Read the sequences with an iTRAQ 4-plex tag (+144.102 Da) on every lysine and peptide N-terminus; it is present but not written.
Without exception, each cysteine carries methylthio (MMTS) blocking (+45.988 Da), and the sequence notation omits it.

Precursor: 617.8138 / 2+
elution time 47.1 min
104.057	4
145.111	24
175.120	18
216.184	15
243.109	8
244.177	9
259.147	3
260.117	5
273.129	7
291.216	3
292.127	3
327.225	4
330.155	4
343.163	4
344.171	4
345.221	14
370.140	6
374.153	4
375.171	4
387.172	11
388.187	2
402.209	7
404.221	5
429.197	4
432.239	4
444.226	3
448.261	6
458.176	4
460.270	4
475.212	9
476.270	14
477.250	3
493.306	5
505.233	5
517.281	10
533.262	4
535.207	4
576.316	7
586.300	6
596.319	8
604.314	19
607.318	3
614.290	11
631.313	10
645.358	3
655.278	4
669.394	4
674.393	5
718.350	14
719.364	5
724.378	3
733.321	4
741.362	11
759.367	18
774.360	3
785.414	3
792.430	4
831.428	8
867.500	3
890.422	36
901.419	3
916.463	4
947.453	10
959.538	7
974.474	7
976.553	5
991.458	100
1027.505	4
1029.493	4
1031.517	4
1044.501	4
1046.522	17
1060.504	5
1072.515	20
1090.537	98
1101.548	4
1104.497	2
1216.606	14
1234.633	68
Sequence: VTMQNLNDR - near certain, 99%
Monoisotopic mass: 1233.6258 Da; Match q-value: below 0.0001; Measured neutral mass: 1233.613 Da
Identified fragments: 175.12 -> y_1 | 216.18 -> a_1 | 244.18 -> b_1 | 345.22 -> b_2 | 476.27 -> b_3 | 517.28 -> y_4 | 604.31 -> b_4 | 614.29 -> y_5-17 | 631.31 -> y_5 | 741.36 -> y_6-18 | 759.37 -> y_6 | 890.42 -> y_7 | 991.46 -> y_8 | 1060.50 -> b_8 | 1234.63 -> precursor

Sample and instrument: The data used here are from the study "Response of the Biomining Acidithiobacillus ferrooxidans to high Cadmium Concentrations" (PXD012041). This sample is of Acidithiobacillus ferrooxidans ATCC 53993 origin. The sample: strain: ATCC 53993; material: cells; itraq mix: control (114), adapted to 100 mM CdSO4 (115), 60 min shock in 75 mM CdSO4 (116). Enzyme: trypsin. Instrument: TripleTOF 5600.